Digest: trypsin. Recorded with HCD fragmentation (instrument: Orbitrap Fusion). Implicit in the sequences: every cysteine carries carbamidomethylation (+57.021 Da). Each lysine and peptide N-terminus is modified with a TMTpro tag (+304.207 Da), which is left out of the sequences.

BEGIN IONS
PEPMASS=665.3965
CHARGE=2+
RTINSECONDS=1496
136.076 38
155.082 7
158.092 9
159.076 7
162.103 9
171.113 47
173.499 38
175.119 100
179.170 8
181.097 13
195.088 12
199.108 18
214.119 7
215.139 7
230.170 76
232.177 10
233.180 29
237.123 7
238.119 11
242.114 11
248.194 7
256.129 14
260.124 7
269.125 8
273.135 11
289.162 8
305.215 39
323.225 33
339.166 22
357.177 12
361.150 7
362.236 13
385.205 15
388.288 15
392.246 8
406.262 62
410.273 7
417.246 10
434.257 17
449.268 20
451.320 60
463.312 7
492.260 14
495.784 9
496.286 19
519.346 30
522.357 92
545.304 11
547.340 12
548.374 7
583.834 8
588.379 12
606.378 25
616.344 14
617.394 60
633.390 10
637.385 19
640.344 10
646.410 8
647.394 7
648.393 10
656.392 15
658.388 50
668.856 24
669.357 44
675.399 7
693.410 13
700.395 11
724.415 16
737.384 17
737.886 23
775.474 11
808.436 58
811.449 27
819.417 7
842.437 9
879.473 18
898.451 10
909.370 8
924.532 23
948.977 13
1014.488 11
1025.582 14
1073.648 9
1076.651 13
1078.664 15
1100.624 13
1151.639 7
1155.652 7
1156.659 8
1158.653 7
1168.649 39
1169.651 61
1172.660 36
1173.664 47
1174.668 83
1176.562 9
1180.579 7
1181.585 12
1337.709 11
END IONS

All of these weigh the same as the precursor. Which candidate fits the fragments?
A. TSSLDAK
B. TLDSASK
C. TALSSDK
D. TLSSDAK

D: TLSSDAK. The counts of b and y ions that match are 8 for A, 6 for B, 4 for C and 12 for D.

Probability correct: 0.99
Ions assigned: y1 +K 451.320, y2 +A 522.357, y3 +D 637.385, y4 +S 724.415, y5 +S 811.449, y6 +L 924.532, b1 +T 406.262, b2 +L 519.346, b3 +S 606.378, b4 +S 693.410, b5 +D 808.436, b6 +A 879.473, b4-H2O 675.399, parent-H2O++ 656.392, whole tag 305.215